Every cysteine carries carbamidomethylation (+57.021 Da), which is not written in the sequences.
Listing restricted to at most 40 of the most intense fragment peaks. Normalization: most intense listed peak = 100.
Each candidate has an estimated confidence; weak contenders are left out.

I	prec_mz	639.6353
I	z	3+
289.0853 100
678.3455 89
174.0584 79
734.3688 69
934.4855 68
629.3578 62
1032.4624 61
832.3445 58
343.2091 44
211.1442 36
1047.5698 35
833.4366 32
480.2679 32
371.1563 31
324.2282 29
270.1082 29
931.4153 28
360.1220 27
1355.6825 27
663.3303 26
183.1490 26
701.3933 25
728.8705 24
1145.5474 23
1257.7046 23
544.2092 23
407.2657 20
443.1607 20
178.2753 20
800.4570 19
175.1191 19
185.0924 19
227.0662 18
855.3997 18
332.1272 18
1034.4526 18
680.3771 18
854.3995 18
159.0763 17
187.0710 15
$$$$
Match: [Acetyl]-MDATTPLLTVANS[Phospho]HPAR (almost certain, 99%)
PTMs: acetylation on the N-terminus and phosphorylation on S13; Calculated mass: 1915.8863 Da; Bond coverage: 12 of 16; Neutral mass: 1915.884 Da
Annotation:
  159.08 internal DA-CO
  174.06 b1+
  175.12 y1+
  183.15 internal PL-CO
  187.07 internal DA
  211.14 internal PL
  289.09 b2+
  324.23 internal PLL
  332.13 a3+
  343.21 y3+
  360.12 b3+
  443.16 b4-H2O+
  480.27 y4+
  544.21 b5-H2O+
  629.36 y12-H3PO4++
  663.33 y6-H3PO4+
  678.35 y12++
  728.87 y13++
  734.37 y7-H3PO4+
  832.34 y7+
  833.44 y8-H3PO4+
  931.42 y8+
  934.49 y9-H3PO4+
  1032.46 y9+
  1047.57 y10-H3PO4+
  1145.55 y10+
  1257.70 y12-H3PO4+
  1355.68 y12+

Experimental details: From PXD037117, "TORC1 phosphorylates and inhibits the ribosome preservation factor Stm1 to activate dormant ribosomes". Organisms in this study: Saccharomyces cerevisiae and Homo sapiens. Experimental condition: extract: phosphopeptides (Fe(III)-IMAC enrichment). Measurements were performed with Orbitrap Fusion Lumos as the instrument.